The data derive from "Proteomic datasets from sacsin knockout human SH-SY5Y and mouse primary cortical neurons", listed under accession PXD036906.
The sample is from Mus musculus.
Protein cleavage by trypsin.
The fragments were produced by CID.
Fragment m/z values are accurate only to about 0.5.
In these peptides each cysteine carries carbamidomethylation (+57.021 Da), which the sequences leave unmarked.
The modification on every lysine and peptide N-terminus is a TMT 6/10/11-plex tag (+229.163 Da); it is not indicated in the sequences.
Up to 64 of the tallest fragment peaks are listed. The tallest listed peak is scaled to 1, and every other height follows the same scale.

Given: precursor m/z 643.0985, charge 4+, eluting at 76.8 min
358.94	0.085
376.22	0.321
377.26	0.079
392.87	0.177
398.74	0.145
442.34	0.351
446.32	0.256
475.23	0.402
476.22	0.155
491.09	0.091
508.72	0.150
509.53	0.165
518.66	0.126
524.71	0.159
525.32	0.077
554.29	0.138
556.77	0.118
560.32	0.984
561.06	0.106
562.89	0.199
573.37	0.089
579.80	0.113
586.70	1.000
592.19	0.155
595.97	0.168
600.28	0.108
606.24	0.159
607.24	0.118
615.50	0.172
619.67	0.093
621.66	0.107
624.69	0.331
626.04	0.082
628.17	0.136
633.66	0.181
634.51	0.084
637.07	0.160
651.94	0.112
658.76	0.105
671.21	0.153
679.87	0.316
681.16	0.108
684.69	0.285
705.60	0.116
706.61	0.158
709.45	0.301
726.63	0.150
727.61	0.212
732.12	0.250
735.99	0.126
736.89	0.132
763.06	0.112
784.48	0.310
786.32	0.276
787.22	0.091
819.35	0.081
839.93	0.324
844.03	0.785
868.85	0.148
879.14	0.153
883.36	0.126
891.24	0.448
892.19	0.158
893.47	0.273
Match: LQEALVDCYKPTEEFIR (confidence 0.99)
Modified residues: only the fixed ones
Elemental formula: C110[13C]8H187N25[15N]2O34S
Mass error: -0.6 ppm
Share of listed intensity explained: 25%
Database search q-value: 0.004
Taxon: Mus musculus
Observed mass: 2568.365 Da
Residues the ladder does not order: L1-E3, A4-L5, P11-R17
What each peak is:
y7	891.24
y8²⁺	624.69
y9²⁺	706.61
y10²⁺	786.32
y11²⁺	844.03
y12²⁺	893.47
b3	600.28
b5	784.48
b8²⁺	579.80
b10²⁺	839.93
y7 isotope	892.19